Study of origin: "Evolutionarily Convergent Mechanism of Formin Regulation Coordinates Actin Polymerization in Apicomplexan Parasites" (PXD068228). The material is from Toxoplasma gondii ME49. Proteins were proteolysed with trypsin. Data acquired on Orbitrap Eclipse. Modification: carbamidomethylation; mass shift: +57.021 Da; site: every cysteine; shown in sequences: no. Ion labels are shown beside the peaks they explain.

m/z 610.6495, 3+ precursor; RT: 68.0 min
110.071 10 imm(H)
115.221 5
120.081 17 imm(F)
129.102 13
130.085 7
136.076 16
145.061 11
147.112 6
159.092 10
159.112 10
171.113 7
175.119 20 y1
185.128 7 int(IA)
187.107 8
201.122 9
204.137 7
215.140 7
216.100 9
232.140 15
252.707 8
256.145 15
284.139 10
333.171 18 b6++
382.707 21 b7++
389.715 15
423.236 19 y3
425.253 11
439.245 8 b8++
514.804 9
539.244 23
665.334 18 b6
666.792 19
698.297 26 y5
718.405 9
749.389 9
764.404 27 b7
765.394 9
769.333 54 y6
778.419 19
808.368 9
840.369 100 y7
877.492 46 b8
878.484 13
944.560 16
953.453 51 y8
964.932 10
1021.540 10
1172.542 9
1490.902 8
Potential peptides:
#1 HKGNLDVLIAACDTFR | 0.99
Calculated mass: 1828.9254 Da | Precursor mass error: +0.7 ppm | Share of listed intensity explained: 54% | Bond coverage: 8 of 15 | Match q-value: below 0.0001 | Protein match: Signal recognition particle receptor alpha subunit (TGME49_280610, A0A125YKT3) | Organism: Toxoplasma gondii | Precursor neutral mass: 1828.927 Da